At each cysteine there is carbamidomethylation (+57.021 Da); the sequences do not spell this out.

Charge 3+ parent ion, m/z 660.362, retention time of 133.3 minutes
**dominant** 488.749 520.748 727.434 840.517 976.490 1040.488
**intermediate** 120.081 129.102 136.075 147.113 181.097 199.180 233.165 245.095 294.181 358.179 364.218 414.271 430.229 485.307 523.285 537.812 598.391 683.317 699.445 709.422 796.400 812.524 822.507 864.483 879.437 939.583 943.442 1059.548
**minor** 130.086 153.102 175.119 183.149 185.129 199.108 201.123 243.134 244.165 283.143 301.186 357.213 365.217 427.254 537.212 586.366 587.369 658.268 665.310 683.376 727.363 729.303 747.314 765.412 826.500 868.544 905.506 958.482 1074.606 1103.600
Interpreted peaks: 147.11 [y1+], 294.18 [y2+], 365.22 [y3+], 523.29 [y5+], 683.32 [y6+], 796.40 [y7+], 943.44 [y8+], 1040.49 [y9+], 520.75 [y9++], 301.19 [b3+], 414.27 [b4+], 485.31 [b5+], 598.39 [b6+], 727.43 [b7+], 364.22 [b7++], 840.52 [b8+], 939.58 [b9+], 129.10 [y1-H2O+], 130.09 [y1-NH3+], 665.31 [y6-H2O+], 879.44 [y8-CH4SO+], 976.49 [y9-CH4SO+], 488.75 [y9-CH4SO++], 709.42 [b7-H2O+], 822.51 [b8-H2O+], 812.52 [a8+], 185.13 [internal IA], 243.13 [internal IE], 245.10 [internal PM(+15.99)], 357.21 [internal ATIA], 358.18 [internal PM(+15.99)L], 427.25 [internal IAIE], 120.08 [immonium F]
Match: KATIAIEIVPM(+15.99)LCGTAFK
Confidence: high, 99%
Next best: none close
Modifications: oxidation on M11
Monoisotopic mass: 1978.0631 Da
Source protein: Elongation factor G (fusA, B9L7K0)
Position in protein: 248-265
Measured neutral mass: 1978.064 Da

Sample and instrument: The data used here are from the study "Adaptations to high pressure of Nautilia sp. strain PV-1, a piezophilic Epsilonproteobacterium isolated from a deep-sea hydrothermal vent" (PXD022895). Source species: Nautilia sp. PV-1. Proteolysis was carried out with trypsin. What were the spectra measured on? Q Exactive HF.